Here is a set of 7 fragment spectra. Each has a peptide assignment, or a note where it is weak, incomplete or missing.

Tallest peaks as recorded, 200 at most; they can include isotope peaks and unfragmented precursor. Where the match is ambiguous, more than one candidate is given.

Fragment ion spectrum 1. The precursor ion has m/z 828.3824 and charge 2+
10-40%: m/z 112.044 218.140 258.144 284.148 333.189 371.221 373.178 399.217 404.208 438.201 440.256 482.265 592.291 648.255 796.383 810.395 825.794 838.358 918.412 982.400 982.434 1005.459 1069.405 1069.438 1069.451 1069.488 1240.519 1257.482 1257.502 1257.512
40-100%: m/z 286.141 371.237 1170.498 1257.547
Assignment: IGDISTSNEM[Oxidation]STADAK
Est. probability: 90%
Ions assigned:
258.144  a3
286.141  b3
399.217  b4
404.208  y4
592.291  y6
918.412  y9-CH4SO
982.400  y9
1069.451  y10
1170.498  y11
1240.519  y12-NH3
1257.512  y12

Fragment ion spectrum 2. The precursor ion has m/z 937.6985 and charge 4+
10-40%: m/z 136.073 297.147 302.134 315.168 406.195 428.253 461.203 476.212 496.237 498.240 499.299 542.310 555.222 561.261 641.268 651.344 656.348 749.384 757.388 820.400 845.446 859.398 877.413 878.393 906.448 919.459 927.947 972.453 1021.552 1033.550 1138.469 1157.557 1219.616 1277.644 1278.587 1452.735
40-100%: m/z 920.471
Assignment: NTVLMPSYVNIGAYVDEGTMVDTWATVGSC[Carbamidomethyl]AQIGK
Est. probability: 60%
Ions assigned:
136.073  imm. Y
315.168  b3
428.253  b4
499.299  y5-NH3
656.348  b6
820.400  y8
906.448  b8
919.459  y9
1277.644  y12

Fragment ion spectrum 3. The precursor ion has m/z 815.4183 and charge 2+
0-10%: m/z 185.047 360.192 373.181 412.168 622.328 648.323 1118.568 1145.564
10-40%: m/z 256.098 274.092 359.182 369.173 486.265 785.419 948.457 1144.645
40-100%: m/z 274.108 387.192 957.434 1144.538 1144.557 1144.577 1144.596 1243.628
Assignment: DSAIVPVYYYVNAR
Est. probability: 90%
Ions assigned:
274.108  b3
360.192  y3
369.173  b4-H2O
387.192  b4
486.265  b5
622.328  y5
948.457  y7
1144.577  y9
1243.628  y10

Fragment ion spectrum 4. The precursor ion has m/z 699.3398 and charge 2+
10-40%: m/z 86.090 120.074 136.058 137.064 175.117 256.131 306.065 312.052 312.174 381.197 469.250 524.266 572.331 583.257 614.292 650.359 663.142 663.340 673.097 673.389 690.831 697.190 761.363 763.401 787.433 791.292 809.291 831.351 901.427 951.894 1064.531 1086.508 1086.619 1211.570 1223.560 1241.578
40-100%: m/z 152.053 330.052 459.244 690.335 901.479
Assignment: EGFYNNTIFHR
Est. probability: 99%
Ions assigned:
175.117  y1
312.174  y2
459.244  y3
524.266  y8-NH3^2+
572.331  y4
673.389  y5
690.335  p-H2O^2+
690.831  p-H2O^2+ isotope
787.433  y6
901.479  y7
1064.531  y8
1086.508  b9
1223.560  b10

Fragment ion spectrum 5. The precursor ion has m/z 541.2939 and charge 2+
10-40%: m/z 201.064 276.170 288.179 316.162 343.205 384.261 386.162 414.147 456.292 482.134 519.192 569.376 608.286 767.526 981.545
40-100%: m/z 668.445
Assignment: S[Phospho]FVVIIPAR
Est. probability: 99%
Ions assigned:
316.162  b3-H3PO4
343.205  y3
384.261  y7^2+
414.147  b3
456.292  y4
569.376  y5
608.286  b5-H2O
668.445  y6

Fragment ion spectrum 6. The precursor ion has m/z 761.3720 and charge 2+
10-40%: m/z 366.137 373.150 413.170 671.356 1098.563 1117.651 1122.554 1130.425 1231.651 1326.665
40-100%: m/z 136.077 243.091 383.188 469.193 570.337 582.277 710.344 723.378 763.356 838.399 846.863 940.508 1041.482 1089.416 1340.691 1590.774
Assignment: DPQQIQQIFNQY
Est. probability: 90%
Ions assigned:
136.077  imm. Y
582.277  b5
710.344  b6
723.378  internal-PQQIQQ
838.399  b7
1098.563  b9

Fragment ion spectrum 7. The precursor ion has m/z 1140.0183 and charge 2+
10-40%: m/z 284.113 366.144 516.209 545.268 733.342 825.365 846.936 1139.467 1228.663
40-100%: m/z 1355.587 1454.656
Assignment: EGAASFYVVDTSDFGNSGNWR
Est. probability: 60%
Ions assigned:
733.342  y6
825.365  b8
1355.587  y12
1454.656  y13

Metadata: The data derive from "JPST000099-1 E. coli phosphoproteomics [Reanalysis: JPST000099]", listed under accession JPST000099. The biological source of the sample is Escherichia coli. Protein cleavage by trypsin. The peptides were measured on TripleTOF 5600.